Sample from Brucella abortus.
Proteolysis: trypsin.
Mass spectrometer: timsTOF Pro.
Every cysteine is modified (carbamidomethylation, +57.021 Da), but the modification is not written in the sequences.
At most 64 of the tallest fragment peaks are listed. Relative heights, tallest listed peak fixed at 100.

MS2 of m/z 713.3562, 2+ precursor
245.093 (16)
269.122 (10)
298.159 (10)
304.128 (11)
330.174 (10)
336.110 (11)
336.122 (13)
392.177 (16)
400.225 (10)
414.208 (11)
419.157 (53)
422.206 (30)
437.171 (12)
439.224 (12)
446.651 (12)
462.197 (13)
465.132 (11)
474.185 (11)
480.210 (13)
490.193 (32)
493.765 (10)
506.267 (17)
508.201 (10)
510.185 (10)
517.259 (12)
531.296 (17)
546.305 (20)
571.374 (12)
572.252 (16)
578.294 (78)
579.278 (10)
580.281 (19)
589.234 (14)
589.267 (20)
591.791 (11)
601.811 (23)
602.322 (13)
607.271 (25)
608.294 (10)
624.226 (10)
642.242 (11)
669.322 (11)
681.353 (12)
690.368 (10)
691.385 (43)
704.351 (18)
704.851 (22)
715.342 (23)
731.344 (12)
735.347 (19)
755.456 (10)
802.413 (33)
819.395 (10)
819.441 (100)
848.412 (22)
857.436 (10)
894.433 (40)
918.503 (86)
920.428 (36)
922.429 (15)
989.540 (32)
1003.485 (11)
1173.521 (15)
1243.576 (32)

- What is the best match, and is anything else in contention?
  * N(deam)GYTAVQLGVGM(ox)AK [99%]

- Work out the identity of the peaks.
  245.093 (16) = unknown
269.122 (10) = unknown
298.159 (10) = unknown
304.128 (11) = unknown
330.174 (10) = unknown
336.110 (11) = unknown
336.122 (13) = b3
392.177 (16) = unknown
400.225 (10) = unknown
414.208 (11) = unknown
419.157 (53) = b4-H2O
422.206 (30) = y4
437.171 (12) = b4
439.224 (12) = unknown
446.651 (12) = unknown
462.197 (13) = unknown
465.132 (11) = unknown
474.185 (11) = unknown
480.210 (13) = a5
490.193 (32) = b5-H2O
493.765 (10) = unknown
506.267 (17) = unknown
508.201 (10) = b5
510.185 (10) = unknown
517.259 (12) = unknown
531.296 (17) = unknown
546.305 (20) = unknown
571.374 (12) = unknown
572.252 (16) = unknown
578.294 (78) = y6
579.278 (10) = a6
580.281 (19) = unknown
589.234 (14) = unknown
589.267 (20) = b6-H2O
591.791 (11) = unknown
601.811 (23) = unknown
602.322 (13) = unknown
607.271 (25) = b6
608.294 (10) = unknown
624.226 (10) = unknown
642.242 (11) = unknown
669.322 (11) = unknown
681.353 (12) = precursor-CH4SO++
690.368 (10) = unknown
691.385 (43) = y7
704.351 (18) = precursor-H2O++
704.851 (22) = precursor-NH3++
715.342 (23) = unknown
731.344 (12) = unknown
735.347 (19) = unknown
755.456 (10) = unknown
802.413 (33) = y8-NH3
819.395 (10) = unknown
819.441 (100) = y8
848.412 (22) = b8
857.436 (10) = unknown
894.433 (40) = unknown
918.503 (86) = y9
920.428 (36) = unknown
922.429 (15) = unknown
989.540 (32) = y10
1003.485 (11) = unknown
1173.521 (15) = unknown
1243.576 (32) = unknown

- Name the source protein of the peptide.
  Large ribosomal subunit protein uL3 (rplC, Q57CQ8), residues 44 to 57.

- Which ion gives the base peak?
  For m/z 819.441, the assignment is y8: the last 8 residues (QLGVGMAK), charge 1+.

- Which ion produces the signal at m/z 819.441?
  At m/z 819.441 the ion is y8, which denotes the last 8 residues (QLGVGMAK), charge 1+.